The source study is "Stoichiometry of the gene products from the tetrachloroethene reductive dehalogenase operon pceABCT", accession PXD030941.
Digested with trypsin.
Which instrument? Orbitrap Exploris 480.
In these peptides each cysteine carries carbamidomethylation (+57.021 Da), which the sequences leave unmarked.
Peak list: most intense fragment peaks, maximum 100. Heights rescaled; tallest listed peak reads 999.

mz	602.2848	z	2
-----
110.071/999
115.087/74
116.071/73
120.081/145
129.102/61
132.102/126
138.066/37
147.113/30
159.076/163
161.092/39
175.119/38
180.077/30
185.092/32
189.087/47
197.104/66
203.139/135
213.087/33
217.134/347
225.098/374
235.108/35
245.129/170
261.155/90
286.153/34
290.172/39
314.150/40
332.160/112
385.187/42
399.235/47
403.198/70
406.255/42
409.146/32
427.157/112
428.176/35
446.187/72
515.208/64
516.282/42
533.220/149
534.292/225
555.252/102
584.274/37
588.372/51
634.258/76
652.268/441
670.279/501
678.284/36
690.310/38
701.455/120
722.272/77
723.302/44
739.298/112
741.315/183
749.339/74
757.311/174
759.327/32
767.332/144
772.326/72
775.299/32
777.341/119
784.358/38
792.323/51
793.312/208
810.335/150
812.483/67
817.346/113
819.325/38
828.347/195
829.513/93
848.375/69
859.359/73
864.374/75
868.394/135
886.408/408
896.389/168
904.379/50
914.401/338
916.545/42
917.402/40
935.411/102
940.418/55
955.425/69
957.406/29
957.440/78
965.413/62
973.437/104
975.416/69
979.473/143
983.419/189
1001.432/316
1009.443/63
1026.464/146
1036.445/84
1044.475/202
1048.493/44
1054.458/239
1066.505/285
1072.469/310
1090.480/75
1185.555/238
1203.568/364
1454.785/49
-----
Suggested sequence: HSSDKDPFSAL - secure
Mods: none
Calculated monoisotopic mass: 1202.5568 Da
Matched intensity: 62%
Bond coverage: 9 of 10
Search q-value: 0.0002
Observed mass: 1202.555 Da
Annotated peaks: {"110.071": "imm. H", "120.081": "imm. F", "132.102": "y1", "159.076": "SA internal", "185.092": "DP-CO internal", "197.104": "a2", "203.139": "y2", "213.087": "DP internal", "217.134": "PF-CO internal", "225.098": "b2", "235.108": "FS internal", "245.129": "PF internal", "290.172": "y3", "314.150": "PFS-H2O internal", "332.160": "PFS internal", "403.198": "PFSA internal", "409.146": "b4-H2O", "427.157": "b4", "446.187": "SDKD internal", "516.282": "y5-H2O", "534.292": "y5", "555.252": "b5", "652.268": "b6-H2O", "670.279": "b6", "767.332": "b7", "886.408": "a8", "896.389": "b8-H2O", "914.401": "b8", "973.437": "a9", "979.473": "y9", "983.419": "b9-H2O", "1001.432": "b9", "1044.475": "a10", "1048.493": "y10-H2O", "1054.458": "b10-H2O", "1066.505": "y10", "1072.469": "b10", "1203.568": "p"}